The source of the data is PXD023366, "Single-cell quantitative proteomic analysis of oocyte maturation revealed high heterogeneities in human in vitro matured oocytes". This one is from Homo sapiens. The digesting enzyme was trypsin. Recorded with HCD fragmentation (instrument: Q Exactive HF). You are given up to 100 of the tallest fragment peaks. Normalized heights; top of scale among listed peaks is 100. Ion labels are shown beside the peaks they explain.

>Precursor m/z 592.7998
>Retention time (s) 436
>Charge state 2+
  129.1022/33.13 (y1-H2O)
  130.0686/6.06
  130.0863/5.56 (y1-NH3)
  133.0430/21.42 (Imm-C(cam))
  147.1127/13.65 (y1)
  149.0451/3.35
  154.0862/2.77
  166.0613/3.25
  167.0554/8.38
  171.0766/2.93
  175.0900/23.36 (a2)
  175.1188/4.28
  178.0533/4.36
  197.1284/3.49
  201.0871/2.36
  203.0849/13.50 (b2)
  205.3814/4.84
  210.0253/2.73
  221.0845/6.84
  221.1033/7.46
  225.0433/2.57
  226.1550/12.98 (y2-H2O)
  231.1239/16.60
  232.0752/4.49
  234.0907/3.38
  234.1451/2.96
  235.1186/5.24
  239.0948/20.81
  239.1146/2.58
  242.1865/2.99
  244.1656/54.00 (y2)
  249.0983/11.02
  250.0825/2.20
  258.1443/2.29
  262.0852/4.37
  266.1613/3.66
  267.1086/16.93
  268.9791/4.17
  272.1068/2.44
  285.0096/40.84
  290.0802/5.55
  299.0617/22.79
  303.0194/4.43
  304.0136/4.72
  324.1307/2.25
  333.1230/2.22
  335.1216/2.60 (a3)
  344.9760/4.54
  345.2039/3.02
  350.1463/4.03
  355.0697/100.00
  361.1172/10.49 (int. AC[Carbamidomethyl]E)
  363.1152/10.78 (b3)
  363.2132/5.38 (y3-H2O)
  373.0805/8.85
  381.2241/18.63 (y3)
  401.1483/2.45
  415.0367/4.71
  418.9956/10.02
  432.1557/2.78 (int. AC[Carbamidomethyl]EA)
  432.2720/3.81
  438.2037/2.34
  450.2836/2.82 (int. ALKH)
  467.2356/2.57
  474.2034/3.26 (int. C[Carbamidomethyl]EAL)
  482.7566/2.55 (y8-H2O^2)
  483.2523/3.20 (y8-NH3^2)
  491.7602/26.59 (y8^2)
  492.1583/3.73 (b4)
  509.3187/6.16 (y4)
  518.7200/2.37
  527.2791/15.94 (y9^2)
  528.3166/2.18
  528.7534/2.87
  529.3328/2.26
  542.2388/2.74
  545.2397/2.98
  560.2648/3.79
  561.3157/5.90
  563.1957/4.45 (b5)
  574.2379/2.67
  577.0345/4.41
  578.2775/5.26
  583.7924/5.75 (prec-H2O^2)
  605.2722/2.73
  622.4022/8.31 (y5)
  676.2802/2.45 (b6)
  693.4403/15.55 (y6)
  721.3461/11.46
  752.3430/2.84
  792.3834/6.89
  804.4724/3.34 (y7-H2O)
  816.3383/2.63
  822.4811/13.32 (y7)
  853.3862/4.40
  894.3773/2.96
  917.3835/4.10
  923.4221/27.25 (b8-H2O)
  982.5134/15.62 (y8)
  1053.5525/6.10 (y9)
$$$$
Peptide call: MAC[Carbamidomethyl]EALKHPK
Confidence: 0.99
Close rivals: none in contention
Mods: carbamidomethylation on C3 | Formula: C50H85N15O14S2 | Theoretical neutral mass: 1183.5842 Da | Precursor mass error: +0.7 ppm | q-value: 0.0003